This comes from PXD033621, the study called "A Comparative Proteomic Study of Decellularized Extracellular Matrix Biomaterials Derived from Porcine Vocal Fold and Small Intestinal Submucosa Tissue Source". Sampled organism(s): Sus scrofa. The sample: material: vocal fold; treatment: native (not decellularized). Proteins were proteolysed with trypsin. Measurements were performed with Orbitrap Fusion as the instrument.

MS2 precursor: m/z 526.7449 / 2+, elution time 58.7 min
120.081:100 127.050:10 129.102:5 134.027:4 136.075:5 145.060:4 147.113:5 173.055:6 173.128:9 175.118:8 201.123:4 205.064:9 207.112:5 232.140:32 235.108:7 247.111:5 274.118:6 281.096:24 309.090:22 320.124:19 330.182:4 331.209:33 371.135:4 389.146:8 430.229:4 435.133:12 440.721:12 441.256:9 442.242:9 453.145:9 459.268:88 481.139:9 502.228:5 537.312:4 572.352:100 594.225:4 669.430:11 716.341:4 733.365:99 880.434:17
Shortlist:
#1 GDFC(cm)IQVGR | near certain
Modified residues: carboxymethylation on C4 | Precursor error: -0.4 ppm | Bonds covered: 7 of 8 | Precursor neutral mass: 1051.475 Da | Residues the ladder does not order: G1-D2
Peak labels: 120.081 is imm F, 145.060 is a2, 173.055 is b2, 175.118 is y1, 232.140 is y2, 281.096 is internal FC(cm)-CO, 309.090 is internal FC(cm), 320.124 is b3, 331.209 is y3, 440.721 is y7^2, 441.256 is y4-H2O, 442.242 is y4-NH3, 453.145 is a4, 459.268 is y4, 481.139 is b4, 572.352 is y5, 594.225 is b5, 716.341 is y6-NH3, 733.365 is y6, 880.434 is y7